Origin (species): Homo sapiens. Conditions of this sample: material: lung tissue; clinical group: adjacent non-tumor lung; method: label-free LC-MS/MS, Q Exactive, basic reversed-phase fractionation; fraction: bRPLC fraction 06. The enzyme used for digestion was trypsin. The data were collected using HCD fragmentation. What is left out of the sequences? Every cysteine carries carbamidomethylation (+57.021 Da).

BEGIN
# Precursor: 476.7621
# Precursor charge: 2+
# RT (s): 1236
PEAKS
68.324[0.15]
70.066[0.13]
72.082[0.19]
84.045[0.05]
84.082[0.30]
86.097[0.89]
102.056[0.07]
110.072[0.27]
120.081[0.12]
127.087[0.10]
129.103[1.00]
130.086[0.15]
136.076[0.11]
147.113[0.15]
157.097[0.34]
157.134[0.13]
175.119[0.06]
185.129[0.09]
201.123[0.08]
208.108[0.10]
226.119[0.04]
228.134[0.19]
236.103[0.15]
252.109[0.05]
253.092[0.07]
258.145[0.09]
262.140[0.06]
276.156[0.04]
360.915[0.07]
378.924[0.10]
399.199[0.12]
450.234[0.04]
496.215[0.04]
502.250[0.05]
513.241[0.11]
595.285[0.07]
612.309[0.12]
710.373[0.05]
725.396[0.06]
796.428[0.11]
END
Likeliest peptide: (carb)-IAIVNHDK - high, 99%
Mods: carbamylation on the N-terminus; Chemical formula: C41H69N13O13; Calculated mass: 951.5138 Da; Observed mass: 951.510 Da
Peak assignments: 72.082 Imm-V; 84.082 Imm-K-NH3; 86.097 Imm-L/I; 110.072 Imm-H; 129.103 a1; 130.086 y1-NH3; 147.113 y1; 157.097 b1; 157.134 AI-CO internal; 185.129 AI internal; 228.134 b2; 252.109 NH internal; 253.092 HD internal; 262.140 y2; 399.199 y3; 496.215 y4-NH3; 513.241 y4; 595.285 y5-NH3; 612.309 y5; 725.396 y6; 796.428 y7